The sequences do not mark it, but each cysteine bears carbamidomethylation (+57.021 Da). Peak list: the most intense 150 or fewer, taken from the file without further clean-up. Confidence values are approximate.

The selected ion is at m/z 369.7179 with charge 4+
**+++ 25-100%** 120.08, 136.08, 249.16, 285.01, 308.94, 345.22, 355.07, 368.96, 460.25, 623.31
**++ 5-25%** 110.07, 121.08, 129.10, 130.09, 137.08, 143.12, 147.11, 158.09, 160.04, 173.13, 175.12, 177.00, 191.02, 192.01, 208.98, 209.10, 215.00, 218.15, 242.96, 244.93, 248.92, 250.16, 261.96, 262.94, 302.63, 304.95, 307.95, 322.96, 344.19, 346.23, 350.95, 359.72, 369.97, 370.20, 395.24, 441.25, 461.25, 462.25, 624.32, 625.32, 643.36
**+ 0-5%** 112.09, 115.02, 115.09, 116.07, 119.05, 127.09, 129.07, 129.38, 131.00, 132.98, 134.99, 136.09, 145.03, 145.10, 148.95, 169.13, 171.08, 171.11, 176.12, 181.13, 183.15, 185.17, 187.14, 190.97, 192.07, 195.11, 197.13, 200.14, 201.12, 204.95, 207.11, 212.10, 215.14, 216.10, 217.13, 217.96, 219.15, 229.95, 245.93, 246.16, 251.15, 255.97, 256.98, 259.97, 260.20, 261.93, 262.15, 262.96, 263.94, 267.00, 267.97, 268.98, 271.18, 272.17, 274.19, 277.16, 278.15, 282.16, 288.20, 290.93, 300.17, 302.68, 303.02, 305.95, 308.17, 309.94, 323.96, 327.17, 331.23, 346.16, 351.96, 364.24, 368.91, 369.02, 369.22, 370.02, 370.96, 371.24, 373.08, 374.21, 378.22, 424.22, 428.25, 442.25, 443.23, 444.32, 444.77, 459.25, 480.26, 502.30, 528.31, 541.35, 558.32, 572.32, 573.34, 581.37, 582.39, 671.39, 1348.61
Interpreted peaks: y1 (147.11), y2 (218.15), y3 (331.23), y4 (444.32), y5 (581.37), y6++ (359.72), y7++ (395.24), y8++ (444.77), y10+++ (378.22), b3 (344.19), b4 (441.25), y1-H2O (129.10), y1-NH3 (130.09), y2-H2O (200.14), y2-NH3 (201.12), y10-NH3++ (558.32), b3-NH3 (327.17), b4-NH3 (424.22), immonium H (110.07), immonium F (120.08), immonium F M+1 (121.08), b4 M+1 (442.25)
Peptide: KTNPFVAHHLLAK (0.99)
Calculated monoisotopic mass: 1474.8409 Da
Precursor mass error: +1.1 ppm
Bonds covered: 10 of 12
Taxon: Brachypodium distachyon
Measured neutral mass: 1474.842 Da
Order not fixed by the main ion series: K1-N3

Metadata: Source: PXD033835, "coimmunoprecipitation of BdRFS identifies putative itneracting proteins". The specimen is from Brachypodium distachyon. Sample details: material: leaf; health: healthy; extract: co-immunoprecipitation eluate, in-gel trypsin digest. Digestion: trypsin. Run on Q Exactive HF, fragmented with HCD.